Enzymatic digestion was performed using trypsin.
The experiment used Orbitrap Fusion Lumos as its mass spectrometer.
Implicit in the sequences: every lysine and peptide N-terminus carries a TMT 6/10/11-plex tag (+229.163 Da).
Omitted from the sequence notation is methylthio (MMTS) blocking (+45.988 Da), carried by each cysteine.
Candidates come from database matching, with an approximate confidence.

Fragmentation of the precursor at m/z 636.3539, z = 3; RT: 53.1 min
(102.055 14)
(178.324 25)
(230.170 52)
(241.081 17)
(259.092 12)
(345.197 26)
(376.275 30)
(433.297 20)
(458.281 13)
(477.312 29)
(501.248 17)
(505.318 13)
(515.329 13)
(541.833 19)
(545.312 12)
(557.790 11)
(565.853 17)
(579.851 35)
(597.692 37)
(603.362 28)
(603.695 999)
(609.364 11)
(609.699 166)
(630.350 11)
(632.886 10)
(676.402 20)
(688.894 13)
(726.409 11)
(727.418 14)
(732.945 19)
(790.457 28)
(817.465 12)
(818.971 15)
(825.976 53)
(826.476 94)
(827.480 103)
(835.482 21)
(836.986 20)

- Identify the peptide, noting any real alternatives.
  DISLS[Phospho]EYKGK (prob. 0.99)

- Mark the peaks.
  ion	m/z
y1+	376.275
y2+	433.297
y4++	477.312
y5++	541.833
b1+	345.197
b2+	458.281
b3+	545.312
y7-H3PO4++	632.886
y8-H3PO4++	676.402
y9-H3PO4++	732.945
b5-H3PO4+	727.418
b8-H3PO4++	688.894
p-H3PO4+++	603.695
p-H2O+++	630.350
E immonium	102.055
cleaved tag	230.170

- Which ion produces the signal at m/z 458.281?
  m/z 458.281 represents b2+, namely the first 2 residues (DI), charge 1+.

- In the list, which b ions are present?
  b1, b2 and b3.